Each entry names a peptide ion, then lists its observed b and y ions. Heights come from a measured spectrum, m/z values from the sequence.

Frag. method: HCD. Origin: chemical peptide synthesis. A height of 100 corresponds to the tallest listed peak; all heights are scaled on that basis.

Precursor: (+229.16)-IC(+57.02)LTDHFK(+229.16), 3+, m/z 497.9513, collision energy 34
330.705  38% "y3 2+"
343.254  14% "b1"
376.276  65% "y1"
388.219  6% "y4 2+"
438.742  3% "y5 2+"
485.255  18% "b6 2+"
503.285  28% "b2"
523.344  100% "y2"
558.789  2% "b7 2+"
575.300  4% "y7 2+"
616.369  14% "b3"
660.403  12% "y3"
717.417  9% "b4"
775.430  6% "y4"
832.444  56% "b5"
876.478  3% "y5"
969.503  2% "b6"

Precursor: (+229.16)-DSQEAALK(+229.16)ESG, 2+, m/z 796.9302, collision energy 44
163.071  1% "y2"
345.197  97% "b1"
432.229  41% "b2"
560.288  53% "b3"
649.372  33% "y4"
651.377  8% "b8 2+"
689.330  100% "b4"
715.898  4% "b9 2+"
760.367  92% "b5"
762.456  15% "y5"
831.405  70% "b6"
833.493  15% "y6"
904.530  11% "y7"
944.489  20% "b7"
1033.573  4% "y8"
1161.631  2% "y9"
1248.663  4% "y10"

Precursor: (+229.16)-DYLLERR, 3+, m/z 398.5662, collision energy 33
166.114  57% "y2 2+"
175.119  52% "y1"
230.635  3% "y3 2+"
287.177  8% "y4 2+"
331.220  11% "y2"
343.719  6% "y5 2+"
345.197  68% "b1"
425.251  94% "y6 2+"
460.263  13% "y3"
508.260  100% "b2"
510.290  15% "b6 2+"
573.347  7% "y4"
621.345  48% "b3"
686.431  2% "y5"
734.429  11% "b4"
863.471  9% "b5"

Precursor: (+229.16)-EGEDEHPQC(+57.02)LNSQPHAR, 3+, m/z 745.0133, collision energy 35
175.119  24% "y1"
246.156  9% "y2"
359.213  8% "b1"
463.706  28% "b6 2+"
480.268  48% "y4"
512.233  6% "b7 2+"
545.277  8% "b3"
576.262  11% "b8 2+"
608.326  11% "y5"
654.317  32% "y11 2+"
660.304  96% "b4"
695.358  18% "y6"
789.346  100% "b5"
809.401  34% "y7"
922.485  31% "y8"
926.405  74% "b6"
1082.516  64% "y9"
1210.575  24% "y10"
1307.627  55% "y11"

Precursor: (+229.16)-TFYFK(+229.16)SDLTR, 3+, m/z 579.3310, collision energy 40
175.119  85% "y1"
276.167  12% "y2"
331.218  25% "b1"
389.251  80% "y3"
478.286  34% "b2"
504.278  5% "y4"
548.322  8% "y7 2+"
573.342  16% "b5 2+"
591.310  11% "y5"
616.858  5% "b6 2+"
629.853  9% "y8 2+"
641.350  29% "b3"
674.371  100% "b7 2+"
703.388  14% "y9 2+"
730.913  8% "b8 2+"
781.437  20% "b9 2+"
788.418  12% "b4"
948.568  4% "y6"
1095.636  9% "y7"
1258.699  5% "y8"

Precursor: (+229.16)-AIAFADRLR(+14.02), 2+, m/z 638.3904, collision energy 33
189.135  66% "y1"
301.207  43% "b1"
302.219  14% "y2"
414.291  33% "b2"
431.748  4% "y7 2+"
458.320  100% "y3"
485.328  22% "b3"
487.785  11% "b7 2+"
488.290  7% "y8 2+"
544.327  20% "b8 2+"
573.347  5% "y4"
632.397  14% "b4"
644.384  8% "y5"
703.434  10% "b5"
791.452  8% "y6"
818.461  95% "b6"
862.489  12% "y7"
974.562  11% "b7"
975.573  12% "y8"
1087.646  12% "b8"

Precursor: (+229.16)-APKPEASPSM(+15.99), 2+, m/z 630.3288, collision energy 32
166.053  33% "y1"
253.085  22% "y2"
350.138  98% "y3"
437.170  19% "y4"
455.763  7% "b7 2+"
504.290  4% "b8 2+"
526.355  62% "b3"
547.806  8% "b9 2+"
734.303  25% "y7"
752.450  20% "b5"
823.488  30% "b6"
910.520  100% "b7"
1094.604  9% "b9"

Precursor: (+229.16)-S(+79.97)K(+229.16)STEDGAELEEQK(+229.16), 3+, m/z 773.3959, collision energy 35
376.276  100% "y1"
377.717  7% "b2 2+"
397.169  8% "b1"
421.233  4% "b3 2+"
504.334  44% "y2"
536.278  7% "b5 2+"
593.792  41% "b6 2+"
622.302  5% "b7 2+"
633.377  53% "y3"
657.821  16% "b8 2+"
722.342  22% "b9 2+"
762.419  59% "y4"
778.884  10% "b10 2+"
843.405  9% "b11 2+"
875.504  32% "y5"
961.510  10% "y13 2+"
1004.546  10% "y6"
1075.583  9% "y7"
1132.605  36% "y8"
1247.632  5% "y9"

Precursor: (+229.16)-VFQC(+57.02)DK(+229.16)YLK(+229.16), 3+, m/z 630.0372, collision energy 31
329.239  26% "b1"
376.276  16% "y1"
476.307  7% "b2"
489.360  7% "y2"
505.344  100% "y4 2+"
562.858  4% "y5 2+"
604.366  5% "b3"
618.844  7% "b6 2+"
642.873  7% "y6 2+"
652.423  6% "y3"
700.376  7% "b7 2+"
706.902  7% "y7 2+"
756.918  7% "b8 2+"
764.396  1% "b4"
780.436  29% "y8 2+"
879.423  24% "b5"

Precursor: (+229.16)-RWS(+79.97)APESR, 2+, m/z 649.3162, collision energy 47
175.119  62% "y1"
262.151  100% "y2"
386.271  35% "b1"
391.194  2% "y3"
488.246  12% "y4"
559.283  13% "y5"
572.351  4% "b2"

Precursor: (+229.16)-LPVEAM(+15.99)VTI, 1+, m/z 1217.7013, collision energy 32
233.150  2% "y2"
332.218  1% "y3"
343.254  100% "b1"
440.307  11% "b2"
479.253  2% "y4"
539.375  29% "b3"
668.418  54% "b4"
739.455  44% "b5"
875.454  10% "y8"
886.491  21% "b6"
985.559  11% "b7"
1086.607  4% "b8"

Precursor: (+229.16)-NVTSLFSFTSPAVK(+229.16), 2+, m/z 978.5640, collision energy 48
344.213  100% "b1"
376.276  31% "y1"
443.282  35% "b2"
475.344  11% "y2"
544.329  32% "b3"
546.381  2% "y3"
631.361  34% "b4"
643.434  16% "y4"
730.466  2% "y5"
744.445  17% "b5"
891.514  5% "b6"
978.546  5% "b7"